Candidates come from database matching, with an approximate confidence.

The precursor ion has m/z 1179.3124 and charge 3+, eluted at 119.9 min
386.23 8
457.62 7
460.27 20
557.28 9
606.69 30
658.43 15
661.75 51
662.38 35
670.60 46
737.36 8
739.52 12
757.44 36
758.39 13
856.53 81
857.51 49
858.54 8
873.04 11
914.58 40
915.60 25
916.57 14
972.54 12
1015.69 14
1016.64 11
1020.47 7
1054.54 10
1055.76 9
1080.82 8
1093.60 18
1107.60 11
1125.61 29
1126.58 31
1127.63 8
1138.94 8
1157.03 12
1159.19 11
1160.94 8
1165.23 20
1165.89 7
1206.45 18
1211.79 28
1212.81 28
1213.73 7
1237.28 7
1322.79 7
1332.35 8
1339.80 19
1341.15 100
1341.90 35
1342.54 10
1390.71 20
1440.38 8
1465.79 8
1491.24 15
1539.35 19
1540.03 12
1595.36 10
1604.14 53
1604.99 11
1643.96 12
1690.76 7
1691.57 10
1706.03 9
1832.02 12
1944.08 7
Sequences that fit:
1. [TMT6plex]-TPETVVPTAPELQISTSTDQPVTPK[TMT6plex]PTSR | confident
Chemical formula: C149[13C]8H261N37[15N]2O52; Matched intensity: 57%; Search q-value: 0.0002; Neutral mass: 3534.915 Da; Order not shown by the fragments: T1-E3, P7-T8, P10-E11, L12-Q13, S15-D19, P21-V22, P24-K25, P26-R29
Annotated peaks:
y6²⁺ 457.62
y4 460.27
b3 557.28
y9²⁺ 606.69
b4 658.43
y10²⁺ 670.60
b5-H2O 739.52
b5 757.44
b5 M+1 758.39
b6 856.53
b6 M+1 857.51
y6 914.58
y6 M+1 915.60
y16²⁺ 972.54
y7 1015.69
y7 M+1 1016.64
b8 1054.54
y18²⁺ 1093.60
b9-H2O 1107.60
b9 1125.61
y20²⁺ 1206.45
y9 1211.79
y10-NH3 1322.79
y10 1339.80
y23²⁺ 1341.15
y24²⁺ 1390.71
b14 1706.03
y16 1944.08

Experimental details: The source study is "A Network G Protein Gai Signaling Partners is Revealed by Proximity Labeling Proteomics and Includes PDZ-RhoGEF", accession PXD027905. Sample origin: Homo sapiens. Enzymatic digestion was performed using trypsin. The instrument in this experiment was Orbitrap Fusion; ions were fragmented by CID. Fragment m/z values are accurate only to about 0.5.